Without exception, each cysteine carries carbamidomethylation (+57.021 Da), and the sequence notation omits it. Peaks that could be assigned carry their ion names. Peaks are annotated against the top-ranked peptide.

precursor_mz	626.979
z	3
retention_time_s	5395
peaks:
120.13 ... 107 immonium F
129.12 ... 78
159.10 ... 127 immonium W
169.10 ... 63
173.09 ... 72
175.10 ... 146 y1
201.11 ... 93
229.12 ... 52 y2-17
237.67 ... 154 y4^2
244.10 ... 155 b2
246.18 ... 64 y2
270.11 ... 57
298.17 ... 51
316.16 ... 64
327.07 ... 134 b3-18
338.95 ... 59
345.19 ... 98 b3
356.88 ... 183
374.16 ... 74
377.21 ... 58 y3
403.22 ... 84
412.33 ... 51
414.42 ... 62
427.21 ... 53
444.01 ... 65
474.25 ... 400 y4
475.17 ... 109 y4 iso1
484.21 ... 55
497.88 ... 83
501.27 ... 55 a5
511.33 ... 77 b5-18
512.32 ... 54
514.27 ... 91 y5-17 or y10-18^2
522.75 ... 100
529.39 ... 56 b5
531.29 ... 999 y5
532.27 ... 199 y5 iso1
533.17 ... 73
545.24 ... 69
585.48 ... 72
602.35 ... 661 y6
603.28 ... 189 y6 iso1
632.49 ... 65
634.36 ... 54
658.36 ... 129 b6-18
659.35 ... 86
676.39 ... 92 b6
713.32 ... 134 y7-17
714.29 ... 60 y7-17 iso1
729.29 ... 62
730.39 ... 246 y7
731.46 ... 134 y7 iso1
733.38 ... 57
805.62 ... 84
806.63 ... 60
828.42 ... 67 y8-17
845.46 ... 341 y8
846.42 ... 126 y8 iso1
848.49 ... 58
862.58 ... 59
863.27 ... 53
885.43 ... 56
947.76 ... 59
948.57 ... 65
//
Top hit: WGTIAFASSLDQAGPMAR
Match probability: 99%
Competing matches: none close
Modifications: none
Theoretical neutral mass: 1877.9094 Da
Intensity explained: 68%
Bonds covered: 12 of 17
Order not fixed by the main ion series: W1-G2, I4-A5, A7-L10

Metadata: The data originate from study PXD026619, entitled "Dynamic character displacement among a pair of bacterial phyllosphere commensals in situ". Organisms in this study: Rhizobium sp. Leaf68 and Sphingomonas sp. Leaf257. Proteins were subjected to digestion with trypsin. These are HCD spectra acquired on Orbitrap Fusion. Fragment masses are of low resolution, good to about 0.5 m/z.